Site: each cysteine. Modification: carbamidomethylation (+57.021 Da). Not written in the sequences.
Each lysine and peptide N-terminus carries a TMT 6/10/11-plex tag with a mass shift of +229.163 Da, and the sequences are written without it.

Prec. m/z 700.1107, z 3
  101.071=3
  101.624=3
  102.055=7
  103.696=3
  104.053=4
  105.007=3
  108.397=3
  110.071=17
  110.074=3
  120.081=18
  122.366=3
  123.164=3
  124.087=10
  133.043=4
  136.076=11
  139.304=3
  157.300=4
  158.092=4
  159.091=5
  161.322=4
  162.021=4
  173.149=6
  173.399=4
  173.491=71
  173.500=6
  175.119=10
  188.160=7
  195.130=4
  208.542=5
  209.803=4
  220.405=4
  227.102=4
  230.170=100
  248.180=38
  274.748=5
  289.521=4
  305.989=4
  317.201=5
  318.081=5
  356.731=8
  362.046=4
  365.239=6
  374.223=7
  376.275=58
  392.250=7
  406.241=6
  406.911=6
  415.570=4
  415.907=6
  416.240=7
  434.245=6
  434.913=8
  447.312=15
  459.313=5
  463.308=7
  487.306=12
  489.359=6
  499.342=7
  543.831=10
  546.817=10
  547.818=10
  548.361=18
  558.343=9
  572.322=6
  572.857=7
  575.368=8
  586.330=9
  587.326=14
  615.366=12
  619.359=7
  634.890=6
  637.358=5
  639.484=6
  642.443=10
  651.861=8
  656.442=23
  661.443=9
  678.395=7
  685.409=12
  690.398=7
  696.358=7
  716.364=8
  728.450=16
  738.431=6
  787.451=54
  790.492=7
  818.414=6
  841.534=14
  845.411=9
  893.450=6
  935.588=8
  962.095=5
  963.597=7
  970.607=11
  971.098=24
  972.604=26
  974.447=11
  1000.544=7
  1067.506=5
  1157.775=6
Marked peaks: y1 +K 376.275; y3 +NE 619.359; y4 +A 690.398; y5 +P 787.451; y6++ +K 572.857; b1 +S 317.201; b2 +G 374.223; b3 +I 487.306; b4 +A 558.343; b5 +G 615.366; b6 +L 728.450; b7 +L 841.534; b9++ +LK 656.442; a3 459.313; immonium E 102.055; whole tag 230.170
Leading candidate: SGIAGLLLKPANEK (almost certain)
Precursor mass error: -1.3 ppm; Backbone bonds with an ion: 12 of 13

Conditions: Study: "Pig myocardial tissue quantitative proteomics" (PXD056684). Origin (species): Sus scrofa domesticus. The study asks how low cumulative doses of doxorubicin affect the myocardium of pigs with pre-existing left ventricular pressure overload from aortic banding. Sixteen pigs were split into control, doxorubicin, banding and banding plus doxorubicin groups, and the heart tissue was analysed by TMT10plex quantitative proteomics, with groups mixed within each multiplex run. Sample conditions: strain: Large White; material: myocardial tissue. Digestion: trypsin. The measurements used Orbitrap Fusion as the mass spectrometer and HCD for fragmentation.